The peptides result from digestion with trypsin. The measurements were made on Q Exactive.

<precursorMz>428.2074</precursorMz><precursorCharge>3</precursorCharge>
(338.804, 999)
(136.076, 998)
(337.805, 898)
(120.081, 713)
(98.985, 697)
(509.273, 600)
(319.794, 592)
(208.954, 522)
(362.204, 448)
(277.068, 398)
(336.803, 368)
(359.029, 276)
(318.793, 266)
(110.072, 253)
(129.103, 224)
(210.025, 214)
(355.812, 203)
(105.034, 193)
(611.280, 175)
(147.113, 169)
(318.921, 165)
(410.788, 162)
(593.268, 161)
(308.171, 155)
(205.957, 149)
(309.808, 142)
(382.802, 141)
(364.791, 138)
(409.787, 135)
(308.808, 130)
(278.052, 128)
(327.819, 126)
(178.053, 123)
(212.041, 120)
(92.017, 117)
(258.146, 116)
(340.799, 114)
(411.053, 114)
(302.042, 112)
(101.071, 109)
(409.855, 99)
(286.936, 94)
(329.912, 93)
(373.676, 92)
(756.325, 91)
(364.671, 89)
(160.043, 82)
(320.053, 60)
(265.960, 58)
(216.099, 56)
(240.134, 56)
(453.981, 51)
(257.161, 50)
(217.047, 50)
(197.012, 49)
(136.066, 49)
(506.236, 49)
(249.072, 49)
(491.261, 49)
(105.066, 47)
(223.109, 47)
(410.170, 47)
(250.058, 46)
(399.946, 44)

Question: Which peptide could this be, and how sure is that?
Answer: GLHSESYFSQK (99%)

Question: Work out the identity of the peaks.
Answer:
- imm. Y, 136.076
- imm. F, 120.081
- y4, 509.273
- y3, 362.204
- imm. H, 110.072
- y1-H2O, 129.103
- b6, 611.280
- y1, 147.113
- b6-H2O, 593.268
- b3, 308.171
- y2-NH3, 258.146
- imm. Q, 101.071
- y2-H2O, 257.161
- b5-H2O, 506.236
- y4-H2O, 491.261

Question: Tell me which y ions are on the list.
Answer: y1, y3 and y4.

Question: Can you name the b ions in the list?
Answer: b3 and b6.

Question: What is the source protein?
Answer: Eukaryotic translation initiation factor 3 subunit h (Tc00.1047053508543.100, Q4DSJ1, Trypanosoma cruzi), residues 280 to 290; number of other genes with the same peptide: 1.

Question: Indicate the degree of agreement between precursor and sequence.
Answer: A theoretical m/z of 428.2069 puts the error at +1.1 ppm.